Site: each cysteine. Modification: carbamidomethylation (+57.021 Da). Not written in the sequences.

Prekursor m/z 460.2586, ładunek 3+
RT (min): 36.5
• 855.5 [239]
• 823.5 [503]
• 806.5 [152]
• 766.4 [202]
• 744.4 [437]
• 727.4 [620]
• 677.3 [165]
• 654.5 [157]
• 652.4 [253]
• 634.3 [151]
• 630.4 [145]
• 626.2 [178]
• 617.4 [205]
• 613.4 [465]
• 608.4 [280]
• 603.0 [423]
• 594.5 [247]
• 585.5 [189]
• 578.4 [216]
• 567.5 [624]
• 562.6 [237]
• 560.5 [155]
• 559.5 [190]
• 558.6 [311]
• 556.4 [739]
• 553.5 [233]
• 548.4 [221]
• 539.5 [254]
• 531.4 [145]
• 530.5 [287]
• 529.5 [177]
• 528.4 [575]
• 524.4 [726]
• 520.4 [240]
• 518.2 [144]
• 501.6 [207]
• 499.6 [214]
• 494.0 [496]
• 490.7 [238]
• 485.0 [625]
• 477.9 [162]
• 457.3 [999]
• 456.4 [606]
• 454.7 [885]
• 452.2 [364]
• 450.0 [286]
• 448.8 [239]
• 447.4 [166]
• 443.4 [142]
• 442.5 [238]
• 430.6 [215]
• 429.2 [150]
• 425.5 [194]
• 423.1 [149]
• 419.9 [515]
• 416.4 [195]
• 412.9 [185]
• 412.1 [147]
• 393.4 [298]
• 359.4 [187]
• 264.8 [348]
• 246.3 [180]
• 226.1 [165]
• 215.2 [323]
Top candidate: ASRAAVGNKMFVK, 99%
Formula: C60H103N19O16S
Backbone bonds with an ion: 8 of 12
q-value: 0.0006
Protein match: Calcium-transporting ATPase (ATP2A1, A0ABM5GSL3)
Residues whose order the peaks leave open: S2-A5, V12-K13
Marked peaks:
• 855.5 [239] "b9"
• 823.5 [503] "y7"
• 806.5 [152] "none"
• 766.4 [202] "y6"
• 744.4 [437] "none"
• 727.4 [620] "b8"
• 677.3 [165] "none"
• 654.5 [157] "y12²⁺"
• 652.4 [253] "y5"
• 634.3 [151] "none"
• 630.4 [145] "none"
• 626.2 [178] "none"
• 617.4 [205] "none"
• 613.4 [465] "b7"
• 608.4 [280] "none"
• 603.0 [423] "none"
• 594.5 [247] "none"
• 585.5 [189] "none"
• 578.4 [216] "none"
• 567.5 [624] "b11²⁺"
• 562.6 [237] "none"
• 560.5 [155] "none"
• 559.5 [190] "none"
• 558.6 [311] "none"
• 556.4 [739] "b6"
• 553.5 [233] "none"
• 548.4 [221] "none"
• 539.5 [254] "none"
• 531.4 [145] "none"
• 530.5 [287] "none"
• 529.5 [177] "none"
• 528.4 [575] "none"
• 524.4 [726] "y4"
• 520.4 [240] "none"
• 518.2 [144] "none"
• 501.6 [207] "none"
• 499.6 [214] "none"
• 494.0 [496] "b10²⁺"
• 490.7 [238] "none"
• 485.0 [625] "none"
• 477.9 [162] "none"
• 457.3 [999] "b5"
• 456.4 [606] "none"
• 454.7 [885] "none"
• 452.2 [364] "none"
• 450.0 [286] "none"
• 448.8 [239] "none"
• 447.4 [166] "none"
• 443.4 [142] "none"
• 442.5 [238] "none"
• 430.6 [215] "none"
• 429.2 [150] "a5"
• 425.5 [194] "none"
• 423.1 [149] "none"
• 419.9 [515] "none"
• 416.4 [195] "none"
• 412.9 [185] "none"
• 412.1 [147] "none"
• 393.4 [298] "y3"
• 359.4 [187] "none"
• 264.8 [348] "none"
• 246.3 [180] "y2"
• 226.1 [165] "none"
• 215.2 [323] "none"

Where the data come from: The material is from Pogona vitticeps. Digestion was done with trypsin. These spectra were measured on Orbitrap Fusion Lumos. Fragments were measured at unit resolution, so match them within 0.5 m/z.